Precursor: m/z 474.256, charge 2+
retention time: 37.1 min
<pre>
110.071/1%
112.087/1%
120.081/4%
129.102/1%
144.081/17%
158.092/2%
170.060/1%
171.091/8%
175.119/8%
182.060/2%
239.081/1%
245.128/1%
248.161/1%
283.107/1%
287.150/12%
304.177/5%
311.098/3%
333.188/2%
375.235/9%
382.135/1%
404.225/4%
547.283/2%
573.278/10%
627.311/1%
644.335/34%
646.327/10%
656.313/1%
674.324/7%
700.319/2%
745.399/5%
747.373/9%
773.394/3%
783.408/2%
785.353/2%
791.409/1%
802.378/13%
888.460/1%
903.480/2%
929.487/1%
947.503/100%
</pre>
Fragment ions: 175.12 -> y1 +R, 375.24 -> y3 +TV, 547.28 -> y5 +GD, 644.34 -> y6 +P, 304.18 -> b2 +FR, 573.28 -> b5 +PGD, 674.32 -> b6 +T, 773.39 -> b7 +V, 158.09 -> y1-17, 627.31 -> y6-17, 783.41 -> y7-17, 287.15 -> b2-17, 656.31 -> b6-18, 646.33 -> a6, 745.40 -> a7, 947.50 -> parent, 112.09 -> imm(R-17), 120.08 -> imm(F)
Match: FRPGDTVR [firm, 99%]
Theoretical neutral mass: 946.4985 Da | Share of listed intensity explained: 73% | Neutral mass: 946.497 Da | Termini: one end was not made by the enzyme | Stretches of unproven order: F1-R2, G4-D5

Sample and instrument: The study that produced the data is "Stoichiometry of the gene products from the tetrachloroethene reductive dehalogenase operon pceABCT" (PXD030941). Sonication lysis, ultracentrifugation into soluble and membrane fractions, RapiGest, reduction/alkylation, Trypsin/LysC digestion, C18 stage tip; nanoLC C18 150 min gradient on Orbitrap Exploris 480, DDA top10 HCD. The digestion used trypsin. Instrument | Orbitrap Exploris 480.